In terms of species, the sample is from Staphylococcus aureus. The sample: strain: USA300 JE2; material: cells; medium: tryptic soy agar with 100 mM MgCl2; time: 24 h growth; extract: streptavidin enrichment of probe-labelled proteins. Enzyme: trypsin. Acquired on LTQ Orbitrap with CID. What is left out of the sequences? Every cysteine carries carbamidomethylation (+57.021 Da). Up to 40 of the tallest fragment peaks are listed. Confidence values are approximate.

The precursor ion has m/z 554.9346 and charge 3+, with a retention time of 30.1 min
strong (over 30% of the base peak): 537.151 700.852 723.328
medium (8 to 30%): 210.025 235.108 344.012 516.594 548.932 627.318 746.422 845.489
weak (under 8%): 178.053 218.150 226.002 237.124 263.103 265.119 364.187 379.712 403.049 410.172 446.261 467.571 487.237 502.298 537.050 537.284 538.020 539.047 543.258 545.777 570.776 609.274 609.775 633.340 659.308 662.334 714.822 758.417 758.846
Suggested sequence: DFFLHHGFTDVEAK
Confidence: 0.99
PTMs: none
Monoisotopic mass: 1661.7838 Da
Precursor error: -1.1 ppm
From protein: Uncharacterized N-acetyltransferase SAV1176 (SAV1176, Q931T2)
Observed mass: 1661.782 Da
Order not fixed by the main ion series: H5-F8, T9-D10, V11-E12
Ion assignments: 700.852 [y12²⁺], 723.328 [b12²⁺], 516.594 [y13³⁺], 548.932 [precursor-H2O³⁺], 627.318 [y11²⁺], 235.108 [a2], 570.776 [y10²⁺], 609.775 [b10²⁺+i], 609.274 [b10²⁺], 263.103 [b2], 446.261 [y4], 467.571 [y12³⁺], 662.334 [y6], 218.150 [y2], 410.172 [b3], 758.846 [b13²⁺]